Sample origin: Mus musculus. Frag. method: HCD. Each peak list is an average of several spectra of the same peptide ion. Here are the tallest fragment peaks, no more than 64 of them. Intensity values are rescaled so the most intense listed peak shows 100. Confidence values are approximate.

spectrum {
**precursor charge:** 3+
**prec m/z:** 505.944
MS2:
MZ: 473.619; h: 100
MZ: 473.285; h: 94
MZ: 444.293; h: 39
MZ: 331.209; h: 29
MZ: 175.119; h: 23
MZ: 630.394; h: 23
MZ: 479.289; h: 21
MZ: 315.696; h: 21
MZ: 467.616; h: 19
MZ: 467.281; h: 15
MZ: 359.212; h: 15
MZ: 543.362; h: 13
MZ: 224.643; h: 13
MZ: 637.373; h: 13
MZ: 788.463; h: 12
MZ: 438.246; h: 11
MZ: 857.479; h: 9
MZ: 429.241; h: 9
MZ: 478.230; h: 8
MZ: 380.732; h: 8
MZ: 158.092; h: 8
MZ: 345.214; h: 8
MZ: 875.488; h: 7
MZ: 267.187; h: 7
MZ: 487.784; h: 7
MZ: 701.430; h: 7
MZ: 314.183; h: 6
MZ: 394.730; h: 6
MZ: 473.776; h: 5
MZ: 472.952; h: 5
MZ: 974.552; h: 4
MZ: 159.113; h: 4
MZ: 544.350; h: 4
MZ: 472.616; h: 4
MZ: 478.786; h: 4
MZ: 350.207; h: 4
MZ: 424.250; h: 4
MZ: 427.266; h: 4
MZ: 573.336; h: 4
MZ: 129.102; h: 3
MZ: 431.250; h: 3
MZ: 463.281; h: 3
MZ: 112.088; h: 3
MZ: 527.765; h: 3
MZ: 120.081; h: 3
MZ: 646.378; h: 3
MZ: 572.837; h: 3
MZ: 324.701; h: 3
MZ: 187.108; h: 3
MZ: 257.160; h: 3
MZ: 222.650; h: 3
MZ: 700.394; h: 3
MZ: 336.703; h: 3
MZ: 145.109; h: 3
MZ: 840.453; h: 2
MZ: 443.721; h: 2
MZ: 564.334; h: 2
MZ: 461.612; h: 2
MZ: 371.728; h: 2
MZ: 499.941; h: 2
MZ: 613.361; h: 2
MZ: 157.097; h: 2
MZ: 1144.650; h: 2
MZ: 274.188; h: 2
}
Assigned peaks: y1 +R 175.12; y2 +V 274.19; y3 +G 331.21; y4 +L 444.29; y4 2+ 222.65; y5 +V 543.36; y6 +S 630.39; y7 +A 701.43; y9 2+ +SS(ph) 478.23; b2 2+ +(itraq4)-FR 224.64; b4 2+ +LS 324.70; b6 2+ +S(ph)A 443.72; y1-NH3 158.09; y2-NH3 257.16; y3-NH3 314.18; y4-NH3 427.27; y9-H3PO4 857.48; y9-H3PO4 2+ 429.24; b2-NH3 431.25; b5-H3PO4 2+ 359.21; b6-H3PO4 2+ 394.73; b7-H3PO4 875.49; b7-H3PO4 2+ 438.25; b8-H3PO4 974.55; b8-H3PO4 2+ 487.78; b8-H2O 2+ 527.77; b10-H3PO4 1144.65; b10-H3PO4 2+ 572.84; precursor-H3PO4 3+ 473.29; precursor-H2O 3+ 499.94; internal GV-CO 129.10; internal GV 157.10; internal SV-CO 159.11; internal SV 187.11; Imm-R-NH3 112.09; Imm-F 120.08; cleaved tag 145.11; precursor-H3PO4 3+ iso1 473.62; b10-H3PO4 2+ iso1 573.34
Candidate: (itraq4)-FRLSS(ph)ASVLGVR
Match confidence: very likely, 95%
Other possibilities: none found
Elemental formula: C61[13C]3H111N19[15N]O20P
Share of listed intensity explained: 73%
Source protein: Arf-GAP with Rho-GAP domain, ANK repeat and PH domain-containing protein 1 (Arap1, Q4LDD4)
Residues: 427-438
Taxon: Mus musculus
Residues whose order the peaks leave open: F1-R2